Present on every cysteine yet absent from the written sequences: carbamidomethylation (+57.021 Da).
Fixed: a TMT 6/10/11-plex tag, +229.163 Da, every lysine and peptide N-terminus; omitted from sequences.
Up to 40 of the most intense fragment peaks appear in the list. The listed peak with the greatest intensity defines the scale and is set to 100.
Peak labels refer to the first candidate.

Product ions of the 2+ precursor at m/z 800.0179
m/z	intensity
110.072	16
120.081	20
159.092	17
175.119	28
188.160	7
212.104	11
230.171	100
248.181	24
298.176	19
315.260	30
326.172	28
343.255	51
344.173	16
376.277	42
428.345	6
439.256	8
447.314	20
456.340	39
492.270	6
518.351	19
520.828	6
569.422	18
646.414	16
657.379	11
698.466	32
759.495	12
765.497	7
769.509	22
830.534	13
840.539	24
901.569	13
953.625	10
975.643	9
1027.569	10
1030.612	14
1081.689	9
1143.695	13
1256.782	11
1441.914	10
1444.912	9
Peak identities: y1+ +K 376.277, y2+ +A 447.314, y3+ +A 518.351, y4+ +Q 646.414, y5+ +L 759.495, y6+ +A 830.534, y7+ +A 901.569, y8+ +E 1030.612, y9+ +L 1143.695, y10+ +I 1256.782, b1+ +I 343.255, b2+ +I 456.340, b3+ +L 569.422, b4+ +E 698.466, b5+ +A 769.509, b6+ +A 840.539, b7+ +L 953.625, b8+ +Q 1081.689, a1+ 315.260, a2+ 428.345, cleaved tag 230.171
Interpretation: IILEAALQAAK
How sure: near certain, 99%
Mods: only the fixed ones
Monoisotopic mass: 1598.0173 Da
Bonds covered: 10 of 10
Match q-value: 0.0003
From protein: Golgin subfamily A member 3 (GOLGA3, Q08378)
Protein positions: 776-786
Protein's organism: Homo sapiens

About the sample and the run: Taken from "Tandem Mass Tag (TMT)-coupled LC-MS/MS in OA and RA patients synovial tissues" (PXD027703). Organism(s): Homo sapiens. Recorded for this sample: run type: fraction series; material: synovial tissue; mixed groups: rheumatoid arthritis pools and osteoarthritis pools; extract: high pH reversed-phase peptide fraction. The peptides come from proteins digested with trypsin. The instrument was Q Exactive, and the fragmentation method was HCD.